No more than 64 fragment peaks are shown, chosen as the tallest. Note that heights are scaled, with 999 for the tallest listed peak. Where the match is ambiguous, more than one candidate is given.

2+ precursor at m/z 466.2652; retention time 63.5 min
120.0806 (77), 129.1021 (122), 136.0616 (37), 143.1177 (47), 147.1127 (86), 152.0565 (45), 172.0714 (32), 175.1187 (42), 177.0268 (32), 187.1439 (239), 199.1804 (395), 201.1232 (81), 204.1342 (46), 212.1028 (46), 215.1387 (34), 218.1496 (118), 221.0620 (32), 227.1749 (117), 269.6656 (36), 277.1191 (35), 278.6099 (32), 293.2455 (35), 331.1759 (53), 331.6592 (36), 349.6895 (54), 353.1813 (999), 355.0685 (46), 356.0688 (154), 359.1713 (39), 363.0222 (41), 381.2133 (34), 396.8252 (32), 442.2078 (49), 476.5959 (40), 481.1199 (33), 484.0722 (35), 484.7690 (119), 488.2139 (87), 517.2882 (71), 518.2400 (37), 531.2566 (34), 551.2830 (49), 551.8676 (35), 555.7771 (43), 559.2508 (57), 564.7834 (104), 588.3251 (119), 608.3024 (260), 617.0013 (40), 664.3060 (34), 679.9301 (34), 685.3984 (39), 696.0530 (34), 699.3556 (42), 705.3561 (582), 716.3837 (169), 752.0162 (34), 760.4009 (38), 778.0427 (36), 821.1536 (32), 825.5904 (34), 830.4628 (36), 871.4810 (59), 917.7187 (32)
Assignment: LLPGGFEAK, confident, 98%
Formula: C44H70N10O12 | Theoretical neutral mass: 930.5175 Da | Organism: Chlamydomonas reinhardtii | Order not shown by the fragments: G5-E7
Fragment assignments:
- 120.0806: immonium F
- 129.1021: y1-H2O
- 147.1127: y1
- 199.1804: a2
- 201.1232: y2-NH3
- 212.1028: internal PGG
- 218.1496: y2
- 227.1749: b2
- 277.1191: internal FE
- 353.1813: y7^2+
- 359.1713: internal PGGF
- 488.2139: internal PGGFE
- 551.2830: y5
- 559.2508: internal PGGFEA
- 608.3024: y6
- 705.3561: y7

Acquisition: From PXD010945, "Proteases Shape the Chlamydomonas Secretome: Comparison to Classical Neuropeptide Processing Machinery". The biological source of the sample is Chlamydomonas reinhardtii. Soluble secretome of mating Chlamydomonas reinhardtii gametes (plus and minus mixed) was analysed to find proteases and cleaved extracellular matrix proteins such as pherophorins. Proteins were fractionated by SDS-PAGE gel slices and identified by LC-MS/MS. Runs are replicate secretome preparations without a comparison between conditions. Conditions of this sample: material: soluble secretome of mating gametes; extract: SDS-PAGE gel slice, tryptic digest. Peptides were generated by digestion with trypsin. Mass spectrometer: Orbitrap Fusion.